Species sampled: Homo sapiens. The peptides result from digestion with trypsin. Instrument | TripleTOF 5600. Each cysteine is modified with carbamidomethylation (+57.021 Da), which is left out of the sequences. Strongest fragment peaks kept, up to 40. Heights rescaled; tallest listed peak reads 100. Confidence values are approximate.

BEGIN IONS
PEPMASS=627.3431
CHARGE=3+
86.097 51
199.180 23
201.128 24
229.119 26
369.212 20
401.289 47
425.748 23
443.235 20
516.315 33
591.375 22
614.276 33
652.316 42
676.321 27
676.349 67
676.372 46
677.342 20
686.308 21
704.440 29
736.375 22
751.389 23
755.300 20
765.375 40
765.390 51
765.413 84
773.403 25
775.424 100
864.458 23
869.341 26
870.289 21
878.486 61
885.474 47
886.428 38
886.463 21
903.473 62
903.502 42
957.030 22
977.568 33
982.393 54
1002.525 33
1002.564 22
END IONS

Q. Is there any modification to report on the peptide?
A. No, none.

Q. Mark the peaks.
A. y6 (775.42), b6 (765.41), y5 (676.35), y7 (903.47), b7 (878.49), imm L/I (86.10), y3 (401.29), y7-H2O (885.47), b5 (652.32), y7-NH3 (886.43), y8 (1002.53), y4 (516.32), b8 (977.57), int DL (229.12), a2 (199.18), y7-H2O²⁺ (443.24)

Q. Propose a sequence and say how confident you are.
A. ILCHQLLVQVCDLLR (99%)

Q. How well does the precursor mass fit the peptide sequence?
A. Calculation gives m/z 627.3463, hence an error of -5.2 ppm.

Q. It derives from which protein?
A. FERM domain-containing protein 6 (FRMD6, Q96NE9), residues 36 to 50.

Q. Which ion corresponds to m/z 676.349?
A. The annotation at m/z 676.349 is y5, which stands for the last 5 residues (CDLLR), charge 1+.